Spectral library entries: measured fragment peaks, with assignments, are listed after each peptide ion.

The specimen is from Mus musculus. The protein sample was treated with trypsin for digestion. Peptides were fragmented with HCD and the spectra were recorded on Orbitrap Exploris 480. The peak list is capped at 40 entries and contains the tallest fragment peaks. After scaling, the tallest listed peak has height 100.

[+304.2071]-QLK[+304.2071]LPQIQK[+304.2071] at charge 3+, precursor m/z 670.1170
226.121,21.3 [internal PQ]
230.172,49.5
232.179,13.1
233.182,21.3
305.216,47.2 [whole tag]
388.291,29.6
405.282,12.2 [a1]
433.277,49.6 [b1]
451.324,53.7 [y1]
489.838,53.3 [b3^2+]
532.884,13.1
546.361,15.3 [b2]
546.382,27.8 [b4^2+]
546.882,39.7
562.356,15.3 [y2-NH3]
579.383,45.9 [y2]
658.936,17.5 [b6^2+]
659.439,18.4 [b6^2+ iso1]
692.469,39.1 [y3]
762.463,12.6
823.550,14.7
824.548,16.3
917.582,100.0 [y5]
924.107,21.9
924.607,29.0
930.624,12.3
931.614,18.4
932.617,22.0
934.627,14.5
936.632,25.8
978.668,16.1 [b3]
979.671,20.1
1030.666,16.8 [y6]
1031.672,21.2 [y6 iso1]
1092.755,16.6
1685.072,13.9
1687.063,14.7
1689.058,21.4
1695.075,13.9
1699.092,22.3
Assignment confidence: almost certain